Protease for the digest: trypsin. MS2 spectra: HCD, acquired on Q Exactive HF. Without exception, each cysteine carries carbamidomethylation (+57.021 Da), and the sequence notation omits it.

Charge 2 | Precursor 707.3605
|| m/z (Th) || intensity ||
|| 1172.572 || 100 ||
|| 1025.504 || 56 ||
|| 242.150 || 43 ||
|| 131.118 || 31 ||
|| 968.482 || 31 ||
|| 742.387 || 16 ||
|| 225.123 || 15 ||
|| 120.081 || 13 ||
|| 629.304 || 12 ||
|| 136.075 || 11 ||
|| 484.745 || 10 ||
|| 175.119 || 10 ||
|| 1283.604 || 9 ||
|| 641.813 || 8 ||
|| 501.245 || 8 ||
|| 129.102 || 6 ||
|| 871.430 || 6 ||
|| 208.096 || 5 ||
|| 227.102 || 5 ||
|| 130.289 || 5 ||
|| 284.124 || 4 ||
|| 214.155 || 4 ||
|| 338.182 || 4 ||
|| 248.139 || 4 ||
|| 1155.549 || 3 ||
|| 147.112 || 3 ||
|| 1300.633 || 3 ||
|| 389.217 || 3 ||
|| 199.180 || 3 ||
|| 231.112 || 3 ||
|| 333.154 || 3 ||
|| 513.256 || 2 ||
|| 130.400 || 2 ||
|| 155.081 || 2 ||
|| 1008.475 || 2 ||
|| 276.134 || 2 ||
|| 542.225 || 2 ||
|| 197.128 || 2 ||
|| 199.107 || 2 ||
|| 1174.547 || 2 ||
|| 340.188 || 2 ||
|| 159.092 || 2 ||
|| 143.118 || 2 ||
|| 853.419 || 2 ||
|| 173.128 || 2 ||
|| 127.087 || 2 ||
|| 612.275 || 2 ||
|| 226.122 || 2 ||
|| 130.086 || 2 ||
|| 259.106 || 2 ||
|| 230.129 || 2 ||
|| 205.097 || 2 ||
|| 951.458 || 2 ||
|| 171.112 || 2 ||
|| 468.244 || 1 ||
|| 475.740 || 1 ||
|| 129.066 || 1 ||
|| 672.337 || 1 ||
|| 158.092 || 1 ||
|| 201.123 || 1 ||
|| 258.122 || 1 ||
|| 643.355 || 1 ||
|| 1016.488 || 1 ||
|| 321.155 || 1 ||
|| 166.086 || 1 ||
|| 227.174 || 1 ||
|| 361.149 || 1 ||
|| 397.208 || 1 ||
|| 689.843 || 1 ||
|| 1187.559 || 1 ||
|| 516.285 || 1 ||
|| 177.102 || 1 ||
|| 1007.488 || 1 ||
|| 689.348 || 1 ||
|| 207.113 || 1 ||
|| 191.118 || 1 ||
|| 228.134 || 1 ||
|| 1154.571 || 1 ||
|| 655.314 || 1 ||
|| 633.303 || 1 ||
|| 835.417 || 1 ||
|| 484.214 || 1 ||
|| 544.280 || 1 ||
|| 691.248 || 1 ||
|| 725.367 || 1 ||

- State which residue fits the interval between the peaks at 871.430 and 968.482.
  Difference 97.052, in line with proline (P) (residue mass 97.053).

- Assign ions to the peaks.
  {"y(1) +R": 175.119, "y(2) +Y": 338.182, "y(3) +Y": 501.245, "y(4) +Q": 629.304, "y(5) +L": 742.387, "y(6) +E": 871.430, "y(7) +P": 968.482, "y(7)²⁺": 484.745, "y(8) +G": 1025.504, "y(8)²⁺": 513.256, "y(9) +F": 1172.572, "y(10) +Q": 1300.633, "b(2) +IQ": 242.150, "b(3) +F": 389.217, "b(6) +GPE": 672.337, "y(1)-NH3": 158.092, "y(2)-NH3": 321.155, "y(3)-NH3": 484.214, "y(4)-NH3": 612.275, "y(5)-NH3": 725.367, "y(6)-H2O": 853.419, "y(7)-NH3": 951.458, "y(7)-H2O²⁺": 475.740, "y(8)-H2O": 1007.488, "y(8)-NH3": 1008.475, "y(9)-H2O": 1154.571, "y(9)-NH3": 1155.549, "y(10)-NH3": 1283.604, "y(10)-H2O²⁺": 641.813, "b(2)-NH3": 225.123, "b(6)-NH3": 655.314, "a(2)": 214.155, "GP-CO internal": 127.087, "GP internal": 155.081, "FG-CO internal": 177.102, "PE-CO internal": 199.107, "FG internal": 205.097, "PE internal": 227.102, "QF-CO internal": 248.139, "QF internal": 276.134, "GPE internal": 284.124, "QFG internal": 333.154, "PEL internal": 340.188, "GPEL internal": 397.208, "PELQ internal": 468.244, "imm. F": 120.081, "imm. Y": 136.075}

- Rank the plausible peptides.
  IQFGPELQYYR - very strong

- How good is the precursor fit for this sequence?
  The calculated m/z is 707.3617, so the error is -1.7 ppm.

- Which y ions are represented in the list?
  y1, y2, y3, y4, y5, y6, y7, y8, y9 and y10.

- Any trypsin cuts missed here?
  None were missed.

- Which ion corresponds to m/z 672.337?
  That peak, m/z 672.337, is b(6): the first 6 residues (IQFGPE), charge 1+.